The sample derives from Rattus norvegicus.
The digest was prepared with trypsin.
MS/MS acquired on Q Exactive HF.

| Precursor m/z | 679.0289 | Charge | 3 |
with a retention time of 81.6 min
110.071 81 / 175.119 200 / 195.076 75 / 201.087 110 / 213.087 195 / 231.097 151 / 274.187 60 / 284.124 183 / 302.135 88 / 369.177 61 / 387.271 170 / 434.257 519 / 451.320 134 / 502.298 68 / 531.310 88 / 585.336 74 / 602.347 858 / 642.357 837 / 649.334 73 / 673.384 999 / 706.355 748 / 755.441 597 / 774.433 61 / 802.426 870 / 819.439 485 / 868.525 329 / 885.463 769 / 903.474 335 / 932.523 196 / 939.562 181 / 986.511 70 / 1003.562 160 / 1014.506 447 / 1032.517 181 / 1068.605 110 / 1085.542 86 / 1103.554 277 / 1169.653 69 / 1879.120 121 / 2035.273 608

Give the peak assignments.
y1 +R (175.12), y2 +V (274.19), y3 +L (387.27), y4 +D (502.30), y5 +M[Oxidation] (649.33), y6 +G (706.36), y7 +L (819.44), y8 +L (932.52), y9 +A (1003.56), b1 +[TMTpro]-E (434.26), b2 +P (531.31), b3 +A (602.35), b4 +A (673.38), b5 +E (802.43), b6 +T (903.47), b7 +E (1032.52), b8 +A (1103.55), y5-CH4SO (585.34), y6-CH4SO (642.36), y7-CH4SO (755.44), y8-CH4SO (868.53), y9-CH4SO (939.56), y10-CH4SO (1068.61), y11-CH4SO (1169.65), b6-H2O (885.46), b7-H2O (1014.51), b8-H2O (1085.54), a5 (774.43), internal AE (201.09), internal ET-H2O (213.09), internal ET (231.10), internal AET-H2O (284.12), internal AET (302.14), internal PAAE (369.18)

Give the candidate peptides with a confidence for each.
[TMTpro]-EPAAETEALLGM[Oxidation]DLVR
Estimated confidence: near certain
Other possibilities: nothing close

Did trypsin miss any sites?
None.